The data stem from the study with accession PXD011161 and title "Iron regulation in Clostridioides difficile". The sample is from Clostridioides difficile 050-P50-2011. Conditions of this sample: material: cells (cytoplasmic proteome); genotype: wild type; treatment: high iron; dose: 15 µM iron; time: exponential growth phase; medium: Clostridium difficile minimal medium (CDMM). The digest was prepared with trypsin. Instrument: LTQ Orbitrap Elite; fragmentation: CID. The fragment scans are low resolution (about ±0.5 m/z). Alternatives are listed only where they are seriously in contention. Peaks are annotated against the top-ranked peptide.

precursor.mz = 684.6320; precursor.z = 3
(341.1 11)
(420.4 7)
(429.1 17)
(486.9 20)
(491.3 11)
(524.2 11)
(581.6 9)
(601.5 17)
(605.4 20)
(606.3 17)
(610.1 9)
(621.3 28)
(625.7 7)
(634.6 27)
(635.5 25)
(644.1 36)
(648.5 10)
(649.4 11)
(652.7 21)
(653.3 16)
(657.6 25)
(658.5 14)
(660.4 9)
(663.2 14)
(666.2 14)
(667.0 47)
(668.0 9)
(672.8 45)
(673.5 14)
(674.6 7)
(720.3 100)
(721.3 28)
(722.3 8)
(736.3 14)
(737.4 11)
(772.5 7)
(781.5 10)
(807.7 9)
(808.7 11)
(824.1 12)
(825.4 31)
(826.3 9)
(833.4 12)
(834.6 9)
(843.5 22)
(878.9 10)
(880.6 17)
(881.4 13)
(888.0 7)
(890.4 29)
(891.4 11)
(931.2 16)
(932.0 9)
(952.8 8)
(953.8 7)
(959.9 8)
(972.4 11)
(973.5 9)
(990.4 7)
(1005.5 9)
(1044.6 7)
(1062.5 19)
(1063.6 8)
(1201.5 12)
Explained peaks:
420.4: y4+
491.3: y5+ +A
606.3: y6+ +D
720.3: y7+ +N
833.4: y8+ +I
890.4: y9+ +G
1005.5: y10+ +D
1062.5: y11+ +G
605.4: y12++ +M[Oxidation]
990.4: b9+
524.2: b10++ +G
610.1: b12++ +DG
667.0: b13++ +I
781.5: b15++ +ND
888.0: b18++ +AAA
1044.6: y11-H2O+
825.4: b8-H2O+
972.4: b9-H2O+
1201.5: b12-H2O+
772.5: b15-H2O++
878.9: b18-H2O++
843.5: b17-H2O++ or b8+
721.3: y7+ M+1
891.4: y9+ M+1
1063.6: y11+ M+1
Hits:
1) EN[Deamidated]GHTVGFM[Oxidation]GDGINDAAAMK - 85%
Modifications: deamidation on N2 and oxidation on M9
Chemical formula: C84H130N24O32S2
Precursor mass error: +0.8 ppm
Share of listed intensity explained: 45%
Observed mass: 2050.874 Da